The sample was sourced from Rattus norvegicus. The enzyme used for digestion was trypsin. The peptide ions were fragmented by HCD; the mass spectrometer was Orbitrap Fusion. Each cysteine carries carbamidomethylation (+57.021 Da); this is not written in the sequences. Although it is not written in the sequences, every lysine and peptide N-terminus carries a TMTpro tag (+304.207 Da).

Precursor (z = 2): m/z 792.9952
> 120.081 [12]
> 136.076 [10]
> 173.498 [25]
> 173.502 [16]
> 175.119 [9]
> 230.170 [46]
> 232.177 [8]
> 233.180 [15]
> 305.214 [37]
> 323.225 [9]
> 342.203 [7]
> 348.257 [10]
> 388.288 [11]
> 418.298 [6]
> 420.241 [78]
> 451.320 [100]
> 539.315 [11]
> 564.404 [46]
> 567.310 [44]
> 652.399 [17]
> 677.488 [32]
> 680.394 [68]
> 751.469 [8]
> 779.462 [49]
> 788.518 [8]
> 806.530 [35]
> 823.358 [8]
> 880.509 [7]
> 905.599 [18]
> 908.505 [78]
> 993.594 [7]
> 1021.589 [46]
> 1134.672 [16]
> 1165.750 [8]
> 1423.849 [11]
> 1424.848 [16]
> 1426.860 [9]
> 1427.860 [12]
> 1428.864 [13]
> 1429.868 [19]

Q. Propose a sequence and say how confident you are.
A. DFLVEILK (0.99)

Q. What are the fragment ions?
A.
120.081 → imm(F)
305.214 → whole tag
342.203 → int(LVE)
420.241 → b1
451.320 → y1
539.315 → a2
564.404 → y2
567.310 → b2
652.399 → a3
677.488 → y3
680.394 → b3
751.469 → a4
779.462 → b4
788.518 → y4-H2O
806.530 → y4
880.509 → a5
905.599 → y5
908.505 → b5
993.594 → a6
1021.589 → b6
1134.672 → b7
1165.750 → y7

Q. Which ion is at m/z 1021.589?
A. The annotation at m/z 1021.589 is b6, which stands for the first 6 residues (DFLVEI), charge 1+.